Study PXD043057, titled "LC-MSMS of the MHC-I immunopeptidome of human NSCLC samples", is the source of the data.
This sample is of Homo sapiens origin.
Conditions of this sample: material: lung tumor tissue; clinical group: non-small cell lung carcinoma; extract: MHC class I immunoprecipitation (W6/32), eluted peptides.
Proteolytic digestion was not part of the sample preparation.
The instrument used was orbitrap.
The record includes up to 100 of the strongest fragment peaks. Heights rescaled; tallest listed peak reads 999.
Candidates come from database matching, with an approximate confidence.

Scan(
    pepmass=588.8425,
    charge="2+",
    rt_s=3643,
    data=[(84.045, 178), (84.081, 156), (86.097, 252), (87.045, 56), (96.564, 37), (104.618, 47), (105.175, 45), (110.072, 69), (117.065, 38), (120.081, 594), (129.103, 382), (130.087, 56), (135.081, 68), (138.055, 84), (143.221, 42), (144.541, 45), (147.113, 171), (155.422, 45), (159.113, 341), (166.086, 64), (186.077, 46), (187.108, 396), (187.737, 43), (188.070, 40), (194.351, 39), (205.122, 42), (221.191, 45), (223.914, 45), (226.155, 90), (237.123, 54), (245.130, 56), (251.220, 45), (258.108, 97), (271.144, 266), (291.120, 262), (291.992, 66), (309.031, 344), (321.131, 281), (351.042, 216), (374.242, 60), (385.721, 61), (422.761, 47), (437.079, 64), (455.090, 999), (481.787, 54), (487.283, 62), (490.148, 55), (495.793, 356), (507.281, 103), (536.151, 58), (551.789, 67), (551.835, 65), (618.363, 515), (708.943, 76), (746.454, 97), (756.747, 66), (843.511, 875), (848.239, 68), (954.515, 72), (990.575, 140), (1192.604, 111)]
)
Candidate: SVFPKPFVQK (confidence 99%)
Modified residues: none
Mass error: +0.1 ppm
Bond coverage: 6 of 9
Protein: Lysine-specific demethylase 7A (KDM7A, Q6ZMT4)
Organism: Homo sapiens
Residues whose order the peaks leave open: S1-V2, P6-F7, V8-Q9
Fragment ions: 84.045 -> immonium Q-NH3; 84.081 -> immonium K-NH3; 120.081 -> immonium F; 129.103 -> y(1)-H2O; 130.087 -> y(1)-NH3; 147.113 -> y(1); 159.113 -> a(2); 187.108 -> b(2); 226.155 -> internal PK; 245.130 -> internal FP; 374.242 -> y(3); 487.283 -> y(8)-NH3++; 495.793 -> y(8)++; 507.281 -> b(9)-NH3++; 618.363 -> y(5); 746.454 -> y(6); 843.511 -> y(7); 990.575 -> y(8)